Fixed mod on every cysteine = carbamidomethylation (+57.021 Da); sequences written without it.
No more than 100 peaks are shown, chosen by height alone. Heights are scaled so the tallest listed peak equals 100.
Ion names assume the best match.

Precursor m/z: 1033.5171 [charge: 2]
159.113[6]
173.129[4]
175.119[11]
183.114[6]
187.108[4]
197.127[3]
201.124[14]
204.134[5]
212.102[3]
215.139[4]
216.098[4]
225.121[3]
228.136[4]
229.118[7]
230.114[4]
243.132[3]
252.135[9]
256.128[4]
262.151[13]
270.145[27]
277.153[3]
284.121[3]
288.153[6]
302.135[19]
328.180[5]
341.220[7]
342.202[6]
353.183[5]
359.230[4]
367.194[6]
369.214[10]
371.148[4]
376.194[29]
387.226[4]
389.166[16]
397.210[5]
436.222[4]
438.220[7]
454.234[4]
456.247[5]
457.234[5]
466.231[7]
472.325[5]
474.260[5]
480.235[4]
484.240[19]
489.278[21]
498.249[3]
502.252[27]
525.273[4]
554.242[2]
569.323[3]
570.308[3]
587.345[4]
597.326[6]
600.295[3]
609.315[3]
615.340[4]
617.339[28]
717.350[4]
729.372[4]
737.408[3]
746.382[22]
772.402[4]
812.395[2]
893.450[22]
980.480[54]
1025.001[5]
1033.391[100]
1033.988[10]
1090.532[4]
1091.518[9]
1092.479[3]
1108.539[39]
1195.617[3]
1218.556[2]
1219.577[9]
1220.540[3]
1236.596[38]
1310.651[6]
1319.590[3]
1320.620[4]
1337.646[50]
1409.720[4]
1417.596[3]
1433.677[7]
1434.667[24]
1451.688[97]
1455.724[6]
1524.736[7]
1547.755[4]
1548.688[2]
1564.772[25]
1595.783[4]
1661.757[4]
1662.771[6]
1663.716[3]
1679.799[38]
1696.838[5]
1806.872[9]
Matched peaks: 159.113 -> internal SV-CO, 173.129 -> a2, 175.119 -> y1, 183.114 -> b2-H2O, 187.108 -> internal SV, 201.124 -> b2, 212.102 -> internal TQ-H2O, 216.098 -> internal NT, 228.136 -> internal IN, 229.118 -> internal DI, 230.114 -> internal TQ, 262.151 -> y2, 270.145 -> b3-H2O, 288.153 -> b3, 302.135 -> internal SVD, 359.230 -> a4, 369.214 -> b4-H2O, 376.194 -> y3, 387.226 -> b4, 389.166 -> internal SSVD, 484.240 -> b5-H2O, 489.278 -> y4, 502.252 -> b5, 597.326 -> b6-H2O, 615.340 -> b6, 617.339 -> y5, 717.350 -> y12-H2O 2+, 729.372 -> b7, 746.382 -> y6, 893.450 -> y7, 980.480 -> y8, 1025.001 -> parent-NH3 2+, 1090.532 -> y9-H2O, 1091.518 -> y9-NH3, 1108.539 -> y9, 1219.577 -> y10-NH3, 1236.596 -> y10, 1337.646 -> y11, 1433.677 -> y12-H2O, 1434.667 -> y12-NH3, 1451.688 -> y12, 1547.755 -> y13-NH3, 1564.772 -> y13, 1662.771 -> y14-NH3, 1679.799 -> y14
Rank 1: LSSVDINTQQSFEQLNSR
ID confidence: very high, 99%
Modified residues: none; Chemical formula: C86H140N26O33; Theoretical neutral mass: 2065.0076 Da; Precursor mass error: +5.8 ppm; Bond coverage: 16 of 17; Source protein: MPN domain-containing protein (SMACR_01502, A0A8S8ZL55); Position in protein: 123-140; Order not shown by the fragments: L1-S2

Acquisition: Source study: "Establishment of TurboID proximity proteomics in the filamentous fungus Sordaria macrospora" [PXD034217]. Origin (species): Sordaria macrospora. Experimental condition: material: mycelium; medium: Sordaria Westergaard's medium with 50 nM biotin and 40 mg/L arginine; time: 4 days growth; treatment: biotin boost 10 µM, 30 min; extract: biotin affinity purification (Strep-Tactin). Enzyme: trypsin. Instrument of acquisition: Q Exactive HF. Peaks come from MaxQuant's processed lists, in which most multiply charged fragments are given as 1+.